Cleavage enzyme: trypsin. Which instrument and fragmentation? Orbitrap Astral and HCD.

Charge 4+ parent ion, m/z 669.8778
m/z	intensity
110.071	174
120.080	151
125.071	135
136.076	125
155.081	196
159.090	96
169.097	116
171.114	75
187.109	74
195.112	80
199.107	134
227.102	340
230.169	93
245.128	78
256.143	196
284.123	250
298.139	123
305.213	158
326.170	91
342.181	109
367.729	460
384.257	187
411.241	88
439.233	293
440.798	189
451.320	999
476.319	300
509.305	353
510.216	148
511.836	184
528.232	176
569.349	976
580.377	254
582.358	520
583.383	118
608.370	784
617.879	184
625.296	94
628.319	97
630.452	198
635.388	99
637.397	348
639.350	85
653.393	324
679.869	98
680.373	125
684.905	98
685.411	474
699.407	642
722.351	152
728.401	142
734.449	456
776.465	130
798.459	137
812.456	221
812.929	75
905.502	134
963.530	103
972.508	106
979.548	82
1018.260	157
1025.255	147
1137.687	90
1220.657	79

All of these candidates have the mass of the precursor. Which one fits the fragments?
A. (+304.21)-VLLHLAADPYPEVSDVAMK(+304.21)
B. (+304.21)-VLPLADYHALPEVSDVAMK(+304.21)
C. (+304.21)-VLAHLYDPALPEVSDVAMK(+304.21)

A, that is, (+304.21)-VLLHLAADPYPEVSDVAMK(+304.21).

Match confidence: 99%
Matched peaks: 110.071: H immonium, 136.076: Y immonium, 284.123: ADP internal, 305.213: tag ion, 326.170: PEV internal, 384.257: b4 2+, 440.798: b5 2+, 451.320: y1, 476.319: b6 2+, 511.836: b7 2+, 528.232: PEVSD internal, 569.349: b8 2+, 582.358: y2, 617.879: b9 2+, 630.452: b3, 635.388: y3-H2O, 653.393: y3, 699.407: b10 2+, 734.449: y4-H2O, 812.456: b12 2+, 905.502: b14 2+, 1137.687: b8